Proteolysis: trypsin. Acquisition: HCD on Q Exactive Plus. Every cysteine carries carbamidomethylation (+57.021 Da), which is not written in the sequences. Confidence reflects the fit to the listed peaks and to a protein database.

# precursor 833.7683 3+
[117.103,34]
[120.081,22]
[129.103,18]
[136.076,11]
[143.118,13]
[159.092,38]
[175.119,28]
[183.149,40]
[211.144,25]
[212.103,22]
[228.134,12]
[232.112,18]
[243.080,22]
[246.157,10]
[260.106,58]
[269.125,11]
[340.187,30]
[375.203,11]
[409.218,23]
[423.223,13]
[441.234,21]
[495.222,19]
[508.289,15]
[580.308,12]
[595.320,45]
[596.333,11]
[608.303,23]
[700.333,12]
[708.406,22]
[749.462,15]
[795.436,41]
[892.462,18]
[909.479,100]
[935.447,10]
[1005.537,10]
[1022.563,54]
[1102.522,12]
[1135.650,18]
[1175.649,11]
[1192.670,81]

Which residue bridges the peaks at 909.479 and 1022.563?
Difference 113.084, in line with leucine or isoleucine (L/I) (residue mass 113.084).

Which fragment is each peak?
175.119 [y1], 246.157 [y2], 409.218 [y3], 508.289 [y4], 595.320 [y5], 708.406 [y6], 795.436 [y7], 909.479 [y8], 1022.563 [y9], 1135.650 [y10], 1192.670 [y11], 260.106 [b2], 700.333 [b6], 1005.537 [y9-NH3], 1175.649 [y11-NH3], 232.112 [a2], 183.149 [internal PI-CO], 211.144 [internal PI], 212.103 [internal PN], 228.134 [internal NI], 269.125 [internal GPN], 340.187 [internal PIE], 441.234 [internal PIET], 495.222 [internal PEGPN], 608.303 [internal PEGPNI], 136.076 [Y immonium]

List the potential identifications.
1. VCPIETPEGPNIGLINSLSVYAR	near certain